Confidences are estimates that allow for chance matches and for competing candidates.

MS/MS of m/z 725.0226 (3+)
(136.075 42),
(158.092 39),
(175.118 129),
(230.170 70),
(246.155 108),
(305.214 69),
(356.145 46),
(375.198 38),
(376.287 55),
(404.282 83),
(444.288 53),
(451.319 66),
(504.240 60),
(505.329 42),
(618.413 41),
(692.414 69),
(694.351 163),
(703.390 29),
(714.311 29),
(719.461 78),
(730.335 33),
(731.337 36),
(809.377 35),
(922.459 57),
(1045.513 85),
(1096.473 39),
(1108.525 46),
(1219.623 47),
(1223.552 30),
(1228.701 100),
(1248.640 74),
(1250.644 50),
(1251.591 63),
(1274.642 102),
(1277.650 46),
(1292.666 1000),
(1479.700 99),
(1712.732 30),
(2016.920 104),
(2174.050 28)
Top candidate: [TMTpro]-RPYNDDADIDYINER (99%)
Precursor error: +2.4 ppm | Cleavages seen: 7 of 14 | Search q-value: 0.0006 | Precursor neutral mass: 2172.046 Da
Fragment matches: 136.08 (Imm-Y); 158.09 (y(1)-NH3); 175.12 (y(1)); 305.21 (tag ion); 694.35 (y(5)); 809.38 (y(6)); 922.46 (y(7)); 1108.53 (y(9)); 1223.55 (y(10)); 1251.59 (b(8)); 1479.70 (b(10)); 1712.73 (y(14))
Further peaks fit a co-eluting peptide: [TMTpro]-VTLTPEEEAR (2+, m/z 724.90): 246.16 (y(2)); 375.20 (y(3)); 504.24 (y(4)); 505.33 (b(2)); 618.41 (b(3)); 719.46 (b(4)); 730.34 (y(6)); 1045.51 (y(9))

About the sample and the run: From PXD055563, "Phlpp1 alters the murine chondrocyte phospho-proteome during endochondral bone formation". organism=Mus musculus. Experimental condition: material: chondrocytes; extract: total protein (unenriched); fraction: 10. Enzyme used for proteolysis: trypsin. Measurements were performed with Orbitrap Fusion Lumos as the instrument.